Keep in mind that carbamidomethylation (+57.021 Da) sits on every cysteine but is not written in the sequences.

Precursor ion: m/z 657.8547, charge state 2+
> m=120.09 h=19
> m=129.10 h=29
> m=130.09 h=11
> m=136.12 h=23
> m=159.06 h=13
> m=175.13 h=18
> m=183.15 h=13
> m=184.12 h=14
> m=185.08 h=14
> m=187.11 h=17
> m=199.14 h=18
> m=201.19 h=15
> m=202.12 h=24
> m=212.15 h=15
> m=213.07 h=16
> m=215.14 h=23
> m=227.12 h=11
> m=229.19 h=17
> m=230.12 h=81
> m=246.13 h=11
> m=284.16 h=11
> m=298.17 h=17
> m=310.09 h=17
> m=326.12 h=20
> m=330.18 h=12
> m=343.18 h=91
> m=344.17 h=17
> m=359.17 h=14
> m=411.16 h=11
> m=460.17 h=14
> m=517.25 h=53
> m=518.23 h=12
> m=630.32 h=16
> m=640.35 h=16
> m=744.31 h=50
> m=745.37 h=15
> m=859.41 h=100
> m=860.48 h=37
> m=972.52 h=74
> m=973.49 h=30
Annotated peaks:
175.13	y_1
202.12	a_2
213.07	b_2-NH3
229.19	y_2-NH3
230.12	b_2
246.13	y_2
326.12	b_3-NH3
343.18	b_3
359.17	y_3
460.17	y_4
517.25	y_5
518.23	y_5 M+1
630.32	y_6
744.31	y_7
745.37	y_7 M+1
859.41	y_8
860.48	y_8 M+1
972.52	y_9
973.49	y_9 M+1
Possible identities:
  NDLIN(+0.98)NLGTIAR, 0.70
  NDLINN(+0.98)LGTIAR, 0.30
Observed mass: 1313.695 Da

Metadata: The specimen is from Plasmodium berghei anka. The fragment scans are low resolution (about ±0.5 m/z).